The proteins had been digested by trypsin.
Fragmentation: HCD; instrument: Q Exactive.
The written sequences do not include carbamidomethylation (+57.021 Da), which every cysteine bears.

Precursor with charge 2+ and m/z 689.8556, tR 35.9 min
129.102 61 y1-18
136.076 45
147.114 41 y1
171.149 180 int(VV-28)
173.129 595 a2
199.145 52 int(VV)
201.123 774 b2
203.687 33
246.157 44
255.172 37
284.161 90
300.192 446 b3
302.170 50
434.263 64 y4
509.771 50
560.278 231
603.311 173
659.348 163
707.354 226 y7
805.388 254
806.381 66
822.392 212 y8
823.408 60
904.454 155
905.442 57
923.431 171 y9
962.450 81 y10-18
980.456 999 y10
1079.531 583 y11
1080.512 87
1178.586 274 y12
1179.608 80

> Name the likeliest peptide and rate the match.
TVVVGTDGSESSLK, confident

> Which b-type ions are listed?
b2 and b3.

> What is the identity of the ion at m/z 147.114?
m/z 147.114 = y1; the last residue (K), charge 1+.

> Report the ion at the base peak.
The m/z 980.456 peak is y10, meaning the last 10 residues (GTDGSESSLK), charge 1+.

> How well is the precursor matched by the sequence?
Against the calculated m/z of 689.8566, the error is -1.5 ppm.